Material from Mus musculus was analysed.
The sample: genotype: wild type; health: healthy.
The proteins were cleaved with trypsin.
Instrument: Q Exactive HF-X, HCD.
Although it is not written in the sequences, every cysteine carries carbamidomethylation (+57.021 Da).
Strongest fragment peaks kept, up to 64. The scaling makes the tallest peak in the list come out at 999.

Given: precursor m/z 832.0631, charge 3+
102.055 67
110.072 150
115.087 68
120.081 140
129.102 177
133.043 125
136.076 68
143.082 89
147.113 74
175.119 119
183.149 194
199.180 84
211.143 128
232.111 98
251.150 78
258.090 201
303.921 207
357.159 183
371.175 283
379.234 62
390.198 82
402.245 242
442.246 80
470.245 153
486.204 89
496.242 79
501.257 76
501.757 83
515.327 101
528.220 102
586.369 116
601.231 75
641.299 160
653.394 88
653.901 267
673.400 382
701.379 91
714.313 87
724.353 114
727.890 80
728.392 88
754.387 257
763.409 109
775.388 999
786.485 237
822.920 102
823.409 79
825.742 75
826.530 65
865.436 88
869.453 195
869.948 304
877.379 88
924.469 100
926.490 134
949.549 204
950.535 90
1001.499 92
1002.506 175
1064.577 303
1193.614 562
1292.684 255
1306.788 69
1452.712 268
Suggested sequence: AAEDYGVIKTDMFQ(+0.98)TVDLYEGK [0.55]; else AAEDYGVIKTDMFQTVDLYEGK picked at isotope +1 [0.20]
Fragment matches, taking the likeliest candidate:
y1 147.113
y4 496.242
y6 724.353
y8 924.469
b2 143.082
y1-H2O 129.102
a2 115.087
E immonium 102.055
F immonium 120.081
Y immonium 136.076